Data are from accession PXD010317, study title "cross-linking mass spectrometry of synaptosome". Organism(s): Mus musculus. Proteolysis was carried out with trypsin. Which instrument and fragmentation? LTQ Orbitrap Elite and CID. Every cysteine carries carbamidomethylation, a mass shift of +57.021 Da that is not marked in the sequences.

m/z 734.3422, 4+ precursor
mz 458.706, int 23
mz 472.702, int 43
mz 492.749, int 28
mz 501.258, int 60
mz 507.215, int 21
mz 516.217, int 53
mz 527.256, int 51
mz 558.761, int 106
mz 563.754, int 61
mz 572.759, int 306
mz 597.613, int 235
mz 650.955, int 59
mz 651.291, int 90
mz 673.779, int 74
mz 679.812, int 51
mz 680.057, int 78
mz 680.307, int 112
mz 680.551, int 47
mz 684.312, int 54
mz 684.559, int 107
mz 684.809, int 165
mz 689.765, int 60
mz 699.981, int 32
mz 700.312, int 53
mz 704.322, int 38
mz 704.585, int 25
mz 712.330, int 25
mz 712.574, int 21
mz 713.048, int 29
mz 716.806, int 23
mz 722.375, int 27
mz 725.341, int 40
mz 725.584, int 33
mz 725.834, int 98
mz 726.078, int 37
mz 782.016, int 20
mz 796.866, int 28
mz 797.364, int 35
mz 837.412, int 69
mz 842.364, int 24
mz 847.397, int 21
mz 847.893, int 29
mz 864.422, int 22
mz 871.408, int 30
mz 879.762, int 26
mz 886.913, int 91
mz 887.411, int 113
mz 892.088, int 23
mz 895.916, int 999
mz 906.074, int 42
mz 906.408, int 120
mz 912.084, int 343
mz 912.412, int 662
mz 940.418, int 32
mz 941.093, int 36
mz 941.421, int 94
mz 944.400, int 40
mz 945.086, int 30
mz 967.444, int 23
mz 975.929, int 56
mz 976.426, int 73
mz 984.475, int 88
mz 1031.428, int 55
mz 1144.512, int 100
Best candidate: ISPLHSSDFCPTNCHVNVM[+15.9949]EVSYPK (90%)
PTMs: oxidation on M19 | Calculated mass: 2933.3146 Da | Backbone bonds with an ion: 8 of 24 | Protein match: Phosphatidylinositol 3,4,5-trisphosphate-dependent Rac exchanger 2 protein (Prex2, Q3LAC4) | Location: 917-941
Peak annotations:
mz 458.706, int 23, annotation ?
mz 472.702, int 43, annotation ?
mz 492.749, int 28, annotation b9++
mz 501.258, int 60, annotation ?
mz 507.215, int 21, annotation ?
mz 516.217, int 53, annotation ?
mz 527.256, int 51, annotation ?
mz 558.761, int 106, annotation ?
mz 563.754, int 61, annotation b10-H2O++
mz 572.759, int 306, annotation b10++
mz 597.613, int 235, annotation y15+++
mz 650.955, int 59, annotation y16+++
mz 651.291, int 90, annotation y16+++ M+1
mz 673.779, int 74, annotation ?
mz 679.812, int 51, annotation ?
mz 680.057, int 78, annotation ?
mz 680.307, int 112, annotation ?
mz 680.551, int 47, annotation ?
mz 684.312, int 54, annotation y23++++
mz 684.559, int 107, annotation y23++++ M+1
mz 684.809, int 165, annotation y23++++ M+2
mz 689.765, int 60, annotation ?
mz 699.981, int 32, annotation y17+++
mz 700.312, int 53, annotation y17+++ M+1
mz 704.322, int 38, annotation ?
mz 704.585, int 25, annotation ?
mz 712.330, int 25, annotation ?
mz 712.574, int 21, annotation ?
mz 713.048, int 29, annotation ?
mz 716.806, int 23, annotation ?
mz 722.375, int 27, annotation b7+
mz 725.341, int 40, annotation ?
mz 725.584, int 33, annotation ?
mz 725.834, int 98, annotation ?
mz 726.078, int 37, annotation ?
mz 782.016, int 20, annotation ?
mz 796.866, int 28, annotation y13++
mz 797.364, int 35, annotation y13++ M+1
mz 837.412, int 69, annotation b8+
mz 842.364, int 24, annotation ?
mz 847.397, int 21, annotation y14++
mz 847.893, int 29, annotation y14++ M+1
mz 864.422, int 22, annotation ?
mz 871.408, int 30, annotation ?
mz 879.762, int 26, annotation ?
mz 886.913, int 91, annotation y15-H2O++
mz 887.411, int 113, annotation y15-NH3++
mz 892.088, int 23, annotation ?
mz 895.916, int 999, annotation y15++
mz 906.074, int 42, annotation ?
mz 906.408, int 120, annotation ?
mz 912.084, int 343, annotation y23+++
mz 912.412, int 662, annotation y23+++ M+1
mz 940.418, int 32, annotation ?
mz 941.093, int 36, annotation y24+++
mz 941.421, int 94, annotation y24+++ M+1
mz 944.400, int 40, annotation ?
mz 945.086, int 30, annotation ?
mz 967.444, int 23, annotation ?
mz 975.929, int 56, annotation y16++
mz 976.426, int 73, annotation y16++ M+1
mz 984.475, int 88, annotation b9+
mz 1031.428, int 55, annotation ?
mz 1144.512, int 100, annotation b10+